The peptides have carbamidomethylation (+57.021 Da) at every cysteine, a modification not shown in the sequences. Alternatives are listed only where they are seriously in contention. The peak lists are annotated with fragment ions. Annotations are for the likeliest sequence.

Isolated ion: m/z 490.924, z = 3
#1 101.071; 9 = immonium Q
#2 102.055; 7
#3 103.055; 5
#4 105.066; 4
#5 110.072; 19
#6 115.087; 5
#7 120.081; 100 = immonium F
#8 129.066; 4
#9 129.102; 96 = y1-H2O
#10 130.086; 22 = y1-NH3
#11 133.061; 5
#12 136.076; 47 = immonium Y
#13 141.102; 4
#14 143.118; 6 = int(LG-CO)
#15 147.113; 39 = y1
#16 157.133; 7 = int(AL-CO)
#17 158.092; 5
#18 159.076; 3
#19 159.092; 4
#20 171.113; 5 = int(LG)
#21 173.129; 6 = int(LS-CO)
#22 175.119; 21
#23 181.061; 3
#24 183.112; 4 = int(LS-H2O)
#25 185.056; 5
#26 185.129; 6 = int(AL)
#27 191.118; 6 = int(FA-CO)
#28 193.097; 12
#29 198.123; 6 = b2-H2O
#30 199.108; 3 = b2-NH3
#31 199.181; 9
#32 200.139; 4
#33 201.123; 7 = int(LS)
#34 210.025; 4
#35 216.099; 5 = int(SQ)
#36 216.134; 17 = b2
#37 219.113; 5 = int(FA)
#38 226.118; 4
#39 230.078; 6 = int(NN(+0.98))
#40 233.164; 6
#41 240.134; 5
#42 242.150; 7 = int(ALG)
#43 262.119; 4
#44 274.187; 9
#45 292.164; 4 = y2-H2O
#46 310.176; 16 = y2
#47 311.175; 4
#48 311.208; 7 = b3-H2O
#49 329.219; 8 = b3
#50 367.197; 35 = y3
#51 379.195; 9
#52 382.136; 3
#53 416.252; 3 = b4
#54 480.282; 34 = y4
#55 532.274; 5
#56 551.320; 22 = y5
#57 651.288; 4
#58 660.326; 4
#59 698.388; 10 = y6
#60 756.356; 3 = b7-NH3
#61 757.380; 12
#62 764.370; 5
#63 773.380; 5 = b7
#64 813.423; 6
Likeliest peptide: SKLSQNN(+0.98)FALGYK, probability 0.70 / SKLSQN(+0.98)NFALGYK, probability 0.15 / SKLSQ(+0.98)NNFALGYK, probability 0.10
Same sequence; the site is what is uncertain.
Protein: Non-selective voltage-gated ion channel VDAC3 (VDAC3, Q9Y277) | Residues: 162-174 | Taxon: Homo sapiens | Measured neutral mass: 1469.750 Da

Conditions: Species sampled: Homo sapiens. Sample details: material: peripheral blood mononuclear cells; treatment: inflammatory stimulation plus dexamethasone; extract: nuclear proteins; method: Q Exactive LC-MS/MS. Protein digestion was performed with trypsin. MS2 fragmentation method: HCD.